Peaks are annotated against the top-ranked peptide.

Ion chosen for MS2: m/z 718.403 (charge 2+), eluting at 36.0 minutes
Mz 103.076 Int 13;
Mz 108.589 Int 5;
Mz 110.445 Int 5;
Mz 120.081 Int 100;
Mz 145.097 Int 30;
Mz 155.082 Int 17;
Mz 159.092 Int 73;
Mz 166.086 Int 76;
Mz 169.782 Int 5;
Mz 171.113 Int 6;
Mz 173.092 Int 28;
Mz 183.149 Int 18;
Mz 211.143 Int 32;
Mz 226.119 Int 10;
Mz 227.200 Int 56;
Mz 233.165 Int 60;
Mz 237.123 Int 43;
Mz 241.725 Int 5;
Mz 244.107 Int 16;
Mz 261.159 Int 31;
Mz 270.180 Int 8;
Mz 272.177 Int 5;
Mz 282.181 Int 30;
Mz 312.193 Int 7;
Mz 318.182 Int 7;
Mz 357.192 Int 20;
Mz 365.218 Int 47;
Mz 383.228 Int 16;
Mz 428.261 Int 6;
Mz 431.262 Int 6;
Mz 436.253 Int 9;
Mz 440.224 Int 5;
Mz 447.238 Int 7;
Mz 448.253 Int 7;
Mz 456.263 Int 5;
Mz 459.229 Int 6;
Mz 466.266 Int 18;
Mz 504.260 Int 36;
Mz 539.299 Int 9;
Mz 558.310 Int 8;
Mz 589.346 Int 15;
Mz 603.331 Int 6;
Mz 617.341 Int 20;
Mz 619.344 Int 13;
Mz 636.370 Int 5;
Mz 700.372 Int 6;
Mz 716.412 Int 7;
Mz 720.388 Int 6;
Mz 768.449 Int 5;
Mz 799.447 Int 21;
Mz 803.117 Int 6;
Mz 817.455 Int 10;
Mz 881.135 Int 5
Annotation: immonium F 120.081, y1 166.086, immonium W 159.092, a2 233.165, y2 237.123, b4 504.260, internal PL 211.143, b2 261.159, internal PLA 282.181, internal AT-CO 145.097, internal AT 173.092, b7-H2O 799.447, b5 617.341, internal LWG 357.192, internal PL-CO 183.149, internal AT-H2O 155.082, internal TPLA 383.228, internal WG 244.107, a5 589.346, y6 619.344, b7 817.455, internal GIV 270.180, b6 716.412, b3 447.238, internal TPL 312.193, internal GI 171.113, y7 720.388
Top candidate: FLWGIVTPLATAF
Conf.: confident
Intensity explained: 73% | Cleavages seen: 8 of 12 | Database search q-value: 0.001 | Protein: Neutral amino acid transporter B(0) (SLC1A5, Q15758) | Location: 336-348 | Protein's organism: Homo sapiens | Precursor neutral mass: 1434.791 Da | Termini: one end was not made by the enzyme | Stretches of unproven order: F1-L2, P8-T11

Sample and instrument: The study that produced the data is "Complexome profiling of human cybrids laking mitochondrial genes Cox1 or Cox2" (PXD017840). This sample is of Homo sapiens origin. Digestion of the proteins employed trypsin. Measured on Q Exactive (HCD).